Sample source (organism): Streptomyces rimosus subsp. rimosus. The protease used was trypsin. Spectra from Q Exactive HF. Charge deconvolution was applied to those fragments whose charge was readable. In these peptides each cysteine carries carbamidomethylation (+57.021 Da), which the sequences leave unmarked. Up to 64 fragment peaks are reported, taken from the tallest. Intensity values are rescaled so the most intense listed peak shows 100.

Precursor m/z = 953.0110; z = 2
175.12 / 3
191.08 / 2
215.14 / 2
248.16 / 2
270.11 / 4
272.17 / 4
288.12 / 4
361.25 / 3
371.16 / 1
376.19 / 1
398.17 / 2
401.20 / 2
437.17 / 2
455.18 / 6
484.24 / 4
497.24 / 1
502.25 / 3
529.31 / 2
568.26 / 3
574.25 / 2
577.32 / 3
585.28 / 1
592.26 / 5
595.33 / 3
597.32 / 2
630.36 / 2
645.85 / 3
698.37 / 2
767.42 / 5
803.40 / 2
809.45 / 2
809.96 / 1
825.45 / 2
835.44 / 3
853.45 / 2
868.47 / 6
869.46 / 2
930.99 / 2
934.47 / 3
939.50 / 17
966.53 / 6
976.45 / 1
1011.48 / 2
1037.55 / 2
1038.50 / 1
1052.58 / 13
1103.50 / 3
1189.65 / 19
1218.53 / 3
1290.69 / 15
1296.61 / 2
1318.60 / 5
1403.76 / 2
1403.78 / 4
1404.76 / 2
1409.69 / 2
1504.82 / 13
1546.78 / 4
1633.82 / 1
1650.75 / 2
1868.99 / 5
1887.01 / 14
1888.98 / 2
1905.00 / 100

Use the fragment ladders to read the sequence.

Since the precursor at m/z 953.0110 has charge 2+, its neutral mass is 1904.007 Da.

Stepping through the y ions from the C-terminus, beginning from water plus a proton (19.018):
y1 175.12: +156.10 = R
y2 272.17: +97.05 = P
y? 529.31: +257.14 = a mass that would fit E + K, or R + T
y? 630.36: +101.05 = T
y? 767.42: +137.06 = H
y? 868.47: +101.05 = T
y? 939.50: +71.03 = A
y? 1052.58: +113.08 = L/I
y? 1189.65: +137.07 = H
y? 1290.69: +101.04 = T
y? 1403.78: +113.09 = L/I
y? 1504.82: +101.04 = T
Last y -> MH+ (whole peptide): 400.19 = residues not identified by this step

Starting from a proton (1.007), the b series reads from the N-terminus:
b? 288.12: +287.11 = a mass that would fit T + W
b? 401.20: +113.08 = L/I
b? 502.25: +101.05 = T
b? 853.45: +351.20 = residues not identified by this step
b? 966.53: +113.08 = L/I
b? 1037.55: +71.02 = A

Together the steps give {287.11}LTLTHLATHT{257.14}PR, with each open stretch written as its mass. Read L as L or I.

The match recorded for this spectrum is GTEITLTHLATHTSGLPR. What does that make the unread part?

287.11: GTE, 287.112 by calculation
257.14: SGL, 257.138 by calculation
Calculated mass 1904.012 Da; observed 1904.007 Da.

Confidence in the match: secure, 99%
Peaks accounted for:
mz,ion
175.12,y1+
215.14,int(IT)
270.11,b3-H2O+
272.17,y2+
288.12,b3+
401.20,b4+
484.24,b5-H2O+
502.25,b5+
529.31,y5+
595.33,y11++
597.32,b6-H2O+
630.36,y6+
645.85,y12++
698.37,b7-H2O+
767.42,y7+
809.45,y15++
825.45,a8+
835.44,b8-H2O+
853.45,b8+
868.47,y8+
939.50,y9+
966.53,b9+
1037.55,b10+
1052.58,y10+
1189.65,y11+
1290.69,y12+
1403.78,y13+
1504.82,y14+